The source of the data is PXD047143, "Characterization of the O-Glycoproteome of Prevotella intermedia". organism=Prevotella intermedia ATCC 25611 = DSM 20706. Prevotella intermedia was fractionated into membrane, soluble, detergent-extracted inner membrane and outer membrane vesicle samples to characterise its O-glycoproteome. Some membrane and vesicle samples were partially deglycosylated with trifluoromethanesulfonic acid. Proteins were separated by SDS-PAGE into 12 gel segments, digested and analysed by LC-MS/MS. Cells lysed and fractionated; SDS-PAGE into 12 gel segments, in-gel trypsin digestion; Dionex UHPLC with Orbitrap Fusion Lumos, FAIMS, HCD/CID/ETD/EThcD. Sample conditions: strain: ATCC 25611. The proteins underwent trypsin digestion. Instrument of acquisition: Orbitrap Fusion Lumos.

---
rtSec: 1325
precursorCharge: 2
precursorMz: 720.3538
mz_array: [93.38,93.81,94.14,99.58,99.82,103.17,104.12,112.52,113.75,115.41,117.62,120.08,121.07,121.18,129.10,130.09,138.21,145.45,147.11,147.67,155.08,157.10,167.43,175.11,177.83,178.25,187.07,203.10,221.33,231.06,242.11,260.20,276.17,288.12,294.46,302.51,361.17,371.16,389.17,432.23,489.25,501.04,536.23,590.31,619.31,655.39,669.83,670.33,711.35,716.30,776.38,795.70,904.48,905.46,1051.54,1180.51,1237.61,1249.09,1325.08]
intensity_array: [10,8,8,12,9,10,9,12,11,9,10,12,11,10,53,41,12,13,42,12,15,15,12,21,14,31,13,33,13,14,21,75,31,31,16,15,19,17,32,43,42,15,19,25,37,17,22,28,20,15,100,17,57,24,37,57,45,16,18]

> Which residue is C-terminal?
Lysine, K.

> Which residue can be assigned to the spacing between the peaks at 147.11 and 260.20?
They sit 113.09 apart, and that matches leucine or isoleucine (L/I) (residue mass 113.08).

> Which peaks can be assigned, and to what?
F immonium at 120.08; y1-H2O at 129.10; y1-NH3 at 130.09; y1 at 147.11; a2 at 175.11; GE internal at 187.07; b2 at 203.10; b3-H2O at 242.11; y2 at 260.20; FK internal at 276.17; TGE internal at 288.12; a4 at 361.17; b4-H2O at 371.16; b4 at 389.17; b5 at 536.23; y5 at 590.31; y11++ at 619.31; y12++ at 669.83; y12++ isotope at 670.33; parent-H2O++ at 711.35; y7 at 776.38; y8 at 904.48; y9 at 1051.54; b11 at 1180.51; y11 at 1237.61

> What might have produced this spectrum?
{"TTGEFKGETNDLK": "99%"}

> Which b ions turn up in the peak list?
b2, b4, b5 and b11.

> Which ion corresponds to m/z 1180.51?
m/z 1180.51 corresponds to b11, i.e. the first 11 residues (TTGEFKGETND), charge 1+.